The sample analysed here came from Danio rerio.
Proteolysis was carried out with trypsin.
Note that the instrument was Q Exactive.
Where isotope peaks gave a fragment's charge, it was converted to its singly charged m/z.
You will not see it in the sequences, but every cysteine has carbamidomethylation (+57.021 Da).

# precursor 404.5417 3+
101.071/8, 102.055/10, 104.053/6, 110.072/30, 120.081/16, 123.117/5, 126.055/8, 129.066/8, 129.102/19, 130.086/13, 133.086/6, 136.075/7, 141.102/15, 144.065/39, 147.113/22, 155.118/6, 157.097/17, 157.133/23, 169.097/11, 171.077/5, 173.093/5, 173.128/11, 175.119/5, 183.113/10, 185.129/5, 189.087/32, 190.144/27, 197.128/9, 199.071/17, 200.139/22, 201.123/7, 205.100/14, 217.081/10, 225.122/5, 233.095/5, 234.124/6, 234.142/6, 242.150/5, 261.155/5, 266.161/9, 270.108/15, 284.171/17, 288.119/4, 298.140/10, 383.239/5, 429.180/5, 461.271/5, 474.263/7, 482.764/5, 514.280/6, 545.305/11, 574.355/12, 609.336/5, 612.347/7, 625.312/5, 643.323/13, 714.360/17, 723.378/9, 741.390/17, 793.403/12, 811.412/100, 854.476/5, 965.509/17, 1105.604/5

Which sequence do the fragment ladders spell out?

Neutral mass 1210.603 Da (precursor m/z 404.5417, 3+).

With water plus a proton (19.018) as the starting point, the y ladder from the C-terminus reads:
y1 147.113: +128.095 = K
y2 284.171: +137.058 = H
y3 383.239: +99.068 = V
y4 514.280: +131.041 = M
y5 643.323: +129.043 = E
y6 714.360: +71.037 = A
y7 811.412: +97.052 = P
From the end of the y ladder to the whole peptide (MH+): 400.20 = residues not identified by this step

Beginning at a proton (1.007), read the b ions from the N-terminus:
b2 217.081: +216.074 = a gap (could be D + T, or E + S, in either order)
b3 288.119: +71.038 = A

Joining the ladders at b 288.119 and y 811.412: 113.09 = L/I

The steps fix [216.074 Da]ALPAEMVHK, where a mass stands for residues that they leave open. L = Leu or Ile.

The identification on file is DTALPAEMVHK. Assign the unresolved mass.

- DT: calculated 216.075, observed 216.074
Total: 1210.602 Da calculated, 1210.603 Da from the precursor.

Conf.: very high, 99%
Assigned peaks: imm(E) (102.055), imm(M) (104.053), imm(H) (110.072), y1-H2O (129.102), y1-NH3 (130.086), internal-PA-CO (141.102), y1 (147.113), internal-AL-CO (157.133), internal-PA (169.097), internal-TA (173.093), internal-AL (185.129), a2 (189.087), b2-H2O (199.071), b2 (217.081), y2-H2O (266.161), b3-H2O (270.108), y2 (284.171), b3 (288.119), internal-PAE (298.140), y3 (383.239), internal-PAEM (429.180), y4 (514.280), y5-H2O (625.312), y5 (643.323), y6 (714.360), y7-H2O (793.403), y7 (811.412)